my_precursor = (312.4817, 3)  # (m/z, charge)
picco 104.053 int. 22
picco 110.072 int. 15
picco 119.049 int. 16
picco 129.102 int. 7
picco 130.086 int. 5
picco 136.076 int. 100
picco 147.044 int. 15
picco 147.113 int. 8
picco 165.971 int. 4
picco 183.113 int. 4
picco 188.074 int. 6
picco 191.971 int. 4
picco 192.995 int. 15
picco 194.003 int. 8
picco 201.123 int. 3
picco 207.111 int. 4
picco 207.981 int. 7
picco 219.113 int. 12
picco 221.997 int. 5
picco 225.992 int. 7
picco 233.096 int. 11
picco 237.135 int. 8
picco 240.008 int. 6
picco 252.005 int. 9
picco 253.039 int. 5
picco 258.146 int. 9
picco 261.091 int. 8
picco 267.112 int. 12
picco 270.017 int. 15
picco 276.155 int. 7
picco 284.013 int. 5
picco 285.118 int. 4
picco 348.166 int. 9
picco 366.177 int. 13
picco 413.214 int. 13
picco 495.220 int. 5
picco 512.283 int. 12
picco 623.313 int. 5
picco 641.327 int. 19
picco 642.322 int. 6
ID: YMEVHEK
Confidence: 0.99
Mods: none
Calculated mass: 934.4219 Da
Mass error: +1.5 ppm
Cleavages seen: 5 of 6
Protein match: Tyrosine-protein phosphatase non-receptor type 23 (PTPN23, Q9H3S7)
Protein positions: 501-507
Organism: Homo sapiens
Order taken from the database: Y1-M2
Ions assigned: {"y(1) +K": 147.11, "y(2) +E": 276.16, "y(3) +H": 413.21, "y(3)(2+)": 207.11, "y(4) +V": 512.28, "y(5) +E": 641.33, "y(1)-H2O": 129.10, "y(1)-NH3": 130.09, "y(2)-H2O": 258.15, "y(5)-H2O": 623.31, "internal-ME-CO": 233.10, "internal-VH": 237.14, "internal-ME": 261.09, "internal-EVH-H2O": 348.17, "internal-EVH": 366.18, "internal-EVHE": 495.22, "immonium M": 104.05, "immonium H": 110.07, "immonium Y": 136.08}

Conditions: The specimen is from Homo sapiens. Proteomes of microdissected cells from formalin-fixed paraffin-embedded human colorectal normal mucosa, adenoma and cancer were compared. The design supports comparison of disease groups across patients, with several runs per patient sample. Protein digestion was performed with trypsin. Fragmentation = HCD.